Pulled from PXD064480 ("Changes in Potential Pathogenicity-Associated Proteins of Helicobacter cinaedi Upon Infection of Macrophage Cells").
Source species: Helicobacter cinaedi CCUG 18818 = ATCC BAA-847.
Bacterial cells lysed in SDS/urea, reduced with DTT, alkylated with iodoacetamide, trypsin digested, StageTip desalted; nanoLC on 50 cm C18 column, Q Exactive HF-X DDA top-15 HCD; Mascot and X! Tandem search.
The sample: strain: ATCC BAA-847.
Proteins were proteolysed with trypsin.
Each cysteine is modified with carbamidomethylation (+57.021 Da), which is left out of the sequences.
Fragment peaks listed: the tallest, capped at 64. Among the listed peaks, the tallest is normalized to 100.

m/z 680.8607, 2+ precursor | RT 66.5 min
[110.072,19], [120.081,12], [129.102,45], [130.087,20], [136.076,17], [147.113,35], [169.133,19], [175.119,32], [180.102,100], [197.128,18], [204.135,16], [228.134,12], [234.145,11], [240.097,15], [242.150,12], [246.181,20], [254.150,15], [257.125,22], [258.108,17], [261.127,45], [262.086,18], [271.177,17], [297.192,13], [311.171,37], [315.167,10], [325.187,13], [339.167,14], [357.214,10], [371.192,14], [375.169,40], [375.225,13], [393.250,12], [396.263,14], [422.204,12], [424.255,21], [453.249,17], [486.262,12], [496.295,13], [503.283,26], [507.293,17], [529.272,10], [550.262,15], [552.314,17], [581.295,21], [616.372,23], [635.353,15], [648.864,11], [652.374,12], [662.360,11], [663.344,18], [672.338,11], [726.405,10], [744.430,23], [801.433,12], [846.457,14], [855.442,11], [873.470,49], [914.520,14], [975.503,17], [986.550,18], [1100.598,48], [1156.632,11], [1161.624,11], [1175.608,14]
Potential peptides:
- IM[Oxidation]NLEQIQEVK: 0.99
Formula: C58H101N15O20S
Intensity explained: 44%
Bonds covered: 9 of 10
Protein match: Colicin V production protein (cvpA, A0AAI8MN90)
Residues the ladder does not order: I1-M2
Peak labels: 129.102 is y1-H2O, 130.087 is y1-NH3, 147.113 is y1, 197.128 is b2-CH4SO, 246.181 is y2, 261.127 is b2, 311.171 is b3-CH4SO, 357.214 is y3-H2O, 371.192 is internal-LEQ, 375.169 is b3, 375.225 is y3, 424.255 is b4-CH4SO, 486.262 is y4-NH3, 503.283 is y4, 616.372 is y5, 648.864 is p-CH4SO++, 672.338 is p-NH3++, 726.405 is y6-H2O, 744.430 is y6, 873.470 is y7, 986.550 is y8, 1100.598 is y9